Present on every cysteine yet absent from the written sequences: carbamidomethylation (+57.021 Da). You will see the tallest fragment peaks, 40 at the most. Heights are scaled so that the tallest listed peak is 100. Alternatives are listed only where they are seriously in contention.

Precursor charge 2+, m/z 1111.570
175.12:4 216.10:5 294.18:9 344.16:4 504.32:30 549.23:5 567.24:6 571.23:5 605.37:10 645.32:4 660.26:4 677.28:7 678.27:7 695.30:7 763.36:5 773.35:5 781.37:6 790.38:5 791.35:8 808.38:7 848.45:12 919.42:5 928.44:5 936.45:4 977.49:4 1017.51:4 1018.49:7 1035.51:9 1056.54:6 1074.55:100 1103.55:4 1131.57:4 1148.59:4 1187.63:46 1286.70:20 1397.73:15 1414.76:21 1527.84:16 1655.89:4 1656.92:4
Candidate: YSTNTQIQVLPEGGETPIFK 99%
Calculated monoisotopic mass: 2221.1267 Da; Share of listed intensity explained: 90%; Backbone bonds with an ion: 11 of 19; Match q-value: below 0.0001; Source protein: Scinderin (Scin, Q60604); Measured neutral mass: 2221.125 Da; Order not shown by the fragments: Y1-T5, G13-E15, P17-I18, F19-K20
Peak annotations:
internal TN 216.10
y2 294.18
internal NTQ 344.16
y4 504.32
b5-H2O 549.23
b5 567.24
internal PEGGET 571.23
y5 605.37
b6-H2O 677.28
b6-NH3 678.27
b6 695.30
b7-H2O 790.38
b7-NH3 791.35
b7 808.38
y8 848.45
b8-NH3 919.42
b8 936.45
y9 977.49
b9-NH3 1018.49
b9 1035.51
y10-H2O 1056.54
y10 1074.55
b10-NH3 1131.57
b10 1148.59
y11 1187.63
y12 1286.70
y13-NH3 1397.73
y13 1414.76
y14 1527.84
y15 1655.89

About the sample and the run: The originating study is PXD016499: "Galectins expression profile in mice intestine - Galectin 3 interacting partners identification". Sample: Mus musculus. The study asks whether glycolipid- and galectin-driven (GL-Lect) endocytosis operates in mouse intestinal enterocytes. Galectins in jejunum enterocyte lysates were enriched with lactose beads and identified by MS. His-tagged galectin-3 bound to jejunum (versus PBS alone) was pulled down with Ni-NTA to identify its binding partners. Recorded for this sample: strain: C57BL/6; material: jejunum enterocytes. Cleavage enzyme: trypsin. Fragmentation method: HCD.